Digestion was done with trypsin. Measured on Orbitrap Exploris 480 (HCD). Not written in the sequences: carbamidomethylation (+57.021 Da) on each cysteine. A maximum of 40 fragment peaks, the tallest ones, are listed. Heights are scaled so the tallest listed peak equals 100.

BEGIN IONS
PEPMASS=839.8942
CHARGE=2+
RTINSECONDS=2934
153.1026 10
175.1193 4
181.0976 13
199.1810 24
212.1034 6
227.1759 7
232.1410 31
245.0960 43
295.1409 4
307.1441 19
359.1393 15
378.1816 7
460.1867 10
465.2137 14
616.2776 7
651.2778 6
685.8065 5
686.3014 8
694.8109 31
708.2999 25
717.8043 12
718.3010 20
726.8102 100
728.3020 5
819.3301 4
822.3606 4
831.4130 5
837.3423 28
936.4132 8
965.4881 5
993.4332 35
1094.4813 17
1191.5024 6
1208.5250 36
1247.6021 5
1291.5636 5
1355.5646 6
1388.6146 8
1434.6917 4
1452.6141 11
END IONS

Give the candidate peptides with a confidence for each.
LLPM[+15.9949]NTGVEGGESACK, 99%

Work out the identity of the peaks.
mz,ion
726.81,y14^2+
245.10,internal-PM[+15.9949]
1208.53,y12
993.43,y10
694.81,y14-CH4SO^2+
837.34,y8
708.30,y7
199.18,a2
718.30,y14-NH3^2+
307.14,y2
1094.48,y11
359.14,internal-PM[+15.9949]N
465.21,y4
717.80,y14-H2O^2+
1452.61,y14
460.19,internal-PM[+15.9949]NT
936.41,y9
1388.61,y14-CH4SO
378.18,y3
227.18,b2
616.28,internal-PM[+15.9949]NTGV
651.28,y6
1191.50,y12-NH3
1355.56,y13
1291.56,y13-CH4SO
819.33,y8-H2O

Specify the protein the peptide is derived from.
Ornithine aminotransferase (101738901, A0A8R2ASW3), residues 104 to 119.

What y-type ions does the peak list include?
y2, y3, y4, y6, y7, y8, y9, y10, y11, y12, y13 and y14.